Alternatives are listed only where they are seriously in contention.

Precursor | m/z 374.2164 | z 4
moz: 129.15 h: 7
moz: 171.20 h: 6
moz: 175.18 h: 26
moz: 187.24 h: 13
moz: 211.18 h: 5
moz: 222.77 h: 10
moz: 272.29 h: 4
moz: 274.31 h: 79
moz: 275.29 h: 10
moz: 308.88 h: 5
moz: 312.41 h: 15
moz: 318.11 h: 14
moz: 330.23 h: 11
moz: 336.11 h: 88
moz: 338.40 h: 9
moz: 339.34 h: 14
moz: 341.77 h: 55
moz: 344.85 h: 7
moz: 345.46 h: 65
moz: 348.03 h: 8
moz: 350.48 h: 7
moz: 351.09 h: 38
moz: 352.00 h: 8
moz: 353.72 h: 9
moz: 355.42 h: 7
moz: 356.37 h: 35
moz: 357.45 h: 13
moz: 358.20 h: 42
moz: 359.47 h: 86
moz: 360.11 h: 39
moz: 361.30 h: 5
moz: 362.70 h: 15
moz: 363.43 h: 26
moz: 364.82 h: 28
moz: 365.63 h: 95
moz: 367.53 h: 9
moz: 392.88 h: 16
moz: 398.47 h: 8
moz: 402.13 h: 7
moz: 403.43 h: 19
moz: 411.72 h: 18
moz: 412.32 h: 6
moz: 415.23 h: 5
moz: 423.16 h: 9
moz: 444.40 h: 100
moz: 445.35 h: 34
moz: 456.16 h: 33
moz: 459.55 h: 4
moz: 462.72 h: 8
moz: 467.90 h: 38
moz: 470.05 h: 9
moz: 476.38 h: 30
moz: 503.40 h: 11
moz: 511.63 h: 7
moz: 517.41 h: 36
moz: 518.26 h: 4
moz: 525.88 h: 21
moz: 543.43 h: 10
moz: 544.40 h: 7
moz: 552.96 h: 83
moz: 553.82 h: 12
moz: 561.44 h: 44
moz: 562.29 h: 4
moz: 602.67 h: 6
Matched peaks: 175.18 [y1 +R] | 274.31 [y2 +V] | 187.24 [y3^2 +V] | 444.40 [y4 +A] | 222.77 [y4^2] | 543.43 [y5 +V] | 272.29 [y5^2] | 470.05 [y8^2 +EHE] | 423.16 [y11^3 +AEK] | 456.16 [y12^3 +V] | 411.72 [b7^2] | 476.38 [b8^2 +E] | 525.88 [b9^2 +V] | 351.09 [b9^3] | 561.44 [b10^2 +A] | 355.42 [y3-H2O] | 211.18 [b2-NH3] | 445.35 [y4 13C]
Shortlist:
#1 KVAEKEHEVAVVR (confident)
Chemical formula: C65H112N20O20
Calculated monoisotopic mass: 1492.8362 Da
Share of listed intensity explained: 33%
Backbone bonds with an ion: 9 of 12
Precursor neutral mass: 1492.836 Da
Residues whose order the peaks leave open: A3-K5, E6-H7

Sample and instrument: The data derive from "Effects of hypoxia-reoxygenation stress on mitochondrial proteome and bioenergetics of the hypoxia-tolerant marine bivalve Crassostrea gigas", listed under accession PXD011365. Source organism: Magallana gigas. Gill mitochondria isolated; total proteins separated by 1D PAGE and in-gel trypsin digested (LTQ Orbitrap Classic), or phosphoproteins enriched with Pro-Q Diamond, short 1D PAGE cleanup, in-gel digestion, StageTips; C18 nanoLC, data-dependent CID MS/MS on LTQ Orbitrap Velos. Experimental condition: material: gill mitochondria; extract: phosphoprotein-enriched mitochondrial proteins. The proteins underwent trypsin digestion. Fragment masses are of low resolution, good to about 0.5 m/z.